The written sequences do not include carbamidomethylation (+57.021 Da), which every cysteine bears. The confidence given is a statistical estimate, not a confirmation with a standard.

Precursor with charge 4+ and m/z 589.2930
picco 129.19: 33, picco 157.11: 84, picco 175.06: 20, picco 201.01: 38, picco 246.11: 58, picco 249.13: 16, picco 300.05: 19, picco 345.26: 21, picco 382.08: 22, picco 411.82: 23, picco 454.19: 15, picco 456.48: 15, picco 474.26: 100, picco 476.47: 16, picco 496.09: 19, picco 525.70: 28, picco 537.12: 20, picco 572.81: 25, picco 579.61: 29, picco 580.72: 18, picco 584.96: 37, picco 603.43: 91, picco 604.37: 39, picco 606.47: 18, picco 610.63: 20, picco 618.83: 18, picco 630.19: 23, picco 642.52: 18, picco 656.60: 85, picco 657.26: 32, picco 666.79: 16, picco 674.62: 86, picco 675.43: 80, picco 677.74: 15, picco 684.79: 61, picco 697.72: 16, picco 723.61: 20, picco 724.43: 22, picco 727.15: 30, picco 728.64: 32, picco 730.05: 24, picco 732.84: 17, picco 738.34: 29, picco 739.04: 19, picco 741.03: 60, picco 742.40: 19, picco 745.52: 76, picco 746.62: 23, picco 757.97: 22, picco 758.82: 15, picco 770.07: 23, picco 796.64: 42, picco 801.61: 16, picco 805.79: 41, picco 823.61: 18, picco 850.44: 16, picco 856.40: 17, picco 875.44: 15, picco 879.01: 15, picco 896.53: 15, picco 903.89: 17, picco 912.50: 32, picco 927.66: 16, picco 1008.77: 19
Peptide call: EHDIEDTALKTNLEAAEEVAR
Confidence: 99%
Modifications: none
Elemental formula: C98H160N28O39
Bonds covered: 11 of 20
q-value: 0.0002
Measured neutral mass: 2353.143 Da
Residues the ladder does not order: E1-D3, I4-T7, A8-N12
Assigned peaks: {"y1-H2O": 157.11, "y1": 175.06, "y2": 246.11, "b2-H2O": 249.13, "y3": 345.26, "b3": 382.08, "b8^2+ or y4-H2O": 456.48, "y4": 474.26, "y5": 603.43, "y5 13C": 604.37, "y6": 674.62, "b12^2+": 684.79, "b13^2+": 741.03, "y7": 745.52, "y7 13C": 746.62, "y14^2+": 757.97, "b14-H2O^2+": 796.64, "b14^2+": 805.79}

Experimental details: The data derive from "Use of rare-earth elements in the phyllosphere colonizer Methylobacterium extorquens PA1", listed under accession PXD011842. Species sampled: Methylorubrum extorquens PA1. Experimental condition: strain: PA1; material: bacterial cells; setting: in planta (Arabidopsis thaliana phyllosphere). Peptides were produced with trypsin as the protease. Tandem mass spectra were obtained on Orbitrap Fusion by means of HCD fragmentation. Expect fragment mass errors of up to 0.5 m/z.